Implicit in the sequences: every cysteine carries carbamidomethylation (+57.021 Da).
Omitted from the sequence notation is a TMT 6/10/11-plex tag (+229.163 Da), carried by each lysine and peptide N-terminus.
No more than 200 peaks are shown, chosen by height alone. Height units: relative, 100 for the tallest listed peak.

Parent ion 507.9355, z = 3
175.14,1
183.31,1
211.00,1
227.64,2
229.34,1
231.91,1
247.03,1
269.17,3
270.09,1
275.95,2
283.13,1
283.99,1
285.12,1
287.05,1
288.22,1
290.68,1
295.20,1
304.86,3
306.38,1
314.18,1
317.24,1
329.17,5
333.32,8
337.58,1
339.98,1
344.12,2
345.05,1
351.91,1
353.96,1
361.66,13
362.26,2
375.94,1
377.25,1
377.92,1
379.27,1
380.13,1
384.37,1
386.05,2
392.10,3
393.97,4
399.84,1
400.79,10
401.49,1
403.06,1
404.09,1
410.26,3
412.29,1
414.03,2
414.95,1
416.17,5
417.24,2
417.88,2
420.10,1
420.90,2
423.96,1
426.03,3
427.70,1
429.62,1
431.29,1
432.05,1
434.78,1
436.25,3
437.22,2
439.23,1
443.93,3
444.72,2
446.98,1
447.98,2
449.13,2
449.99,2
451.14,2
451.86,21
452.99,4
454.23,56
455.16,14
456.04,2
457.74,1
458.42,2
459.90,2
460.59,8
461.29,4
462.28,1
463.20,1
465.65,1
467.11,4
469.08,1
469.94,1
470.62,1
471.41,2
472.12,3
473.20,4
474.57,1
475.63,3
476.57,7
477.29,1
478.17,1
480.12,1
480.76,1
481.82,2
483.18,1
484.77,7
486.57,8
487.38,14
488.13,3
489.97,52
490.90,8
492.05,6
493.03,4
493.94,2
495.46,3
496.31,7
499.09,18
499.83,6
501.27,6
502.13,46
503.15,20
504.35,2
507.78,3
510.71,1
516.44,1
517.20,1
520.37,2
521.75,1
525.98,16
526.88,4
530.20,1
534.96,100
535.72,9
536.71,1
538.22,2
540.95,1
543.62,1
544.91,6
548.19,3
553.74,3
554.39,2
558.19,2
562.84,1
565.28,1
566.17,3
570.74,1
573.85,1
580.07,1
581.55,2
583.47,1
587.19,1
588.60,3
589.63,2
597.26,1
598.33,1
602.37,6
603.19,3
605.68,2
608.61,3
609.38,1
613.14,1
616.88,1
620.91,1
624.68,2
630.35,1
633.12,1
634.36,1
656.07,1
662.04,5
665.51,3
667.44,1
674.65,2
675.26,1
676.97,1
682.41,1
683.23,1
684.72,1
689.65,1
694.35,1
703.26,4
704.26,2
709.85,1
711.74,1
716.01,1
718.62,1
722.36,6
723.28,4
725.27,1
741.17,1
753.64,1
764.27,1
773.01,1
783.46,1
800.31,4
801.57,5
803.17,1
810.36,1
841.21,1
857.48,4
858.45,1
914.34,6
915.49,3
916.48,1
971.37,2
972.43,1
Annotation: y3 = 329.17, b6++ = 361.66, y8++ = 400.79, y4 = 416.17, y4 isotope = 417.24, b2-H2O = 436.25, b8-H2O++ = 451.86, b2 = 454.23, b2 isotope = 455.16, b8++ = 460.59, parent-H2O+++ = 502.13, y12-H2O++ = 525.98, y12++ = 534.96, y6 = 602.37, y7 = 703.26, y7 isotope = 704.26, b6 = 722.36, b6 isotope = 723.28, y8 = 800.31, y9 = 857.48, y9 isotope = 858.45, y10 = 914.34, y10 isotope = 915.49
Proposed peptides:
  SHPGGGPTVSSPGR | 99%
Mods: only the fixed ones
Chemical formula: C61[13C]4H105N20[15N]O21
Monoisotopic mass: 1520.7898 Da
Precursor mass error: -3.4 ppm
Explained intensity: 44%
Bonds covered: 8 of 13
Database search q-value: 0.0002
Protein match: Tensin 1 (Tns1, A0A8I6A656)
Location: 638-651
Precursor neutral mass: 1520.785 Da
Order not shown by the fragments: S1-H2, P3-G4, V9-S10, P12-R14

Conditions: Organism: Rattus norvegicus. Digestion was done with trypsin. Mass spectrometer Orbitrap Fusion Lumos, fragmentation CID. MS2 resolution: low (0.5 m/z tolerance).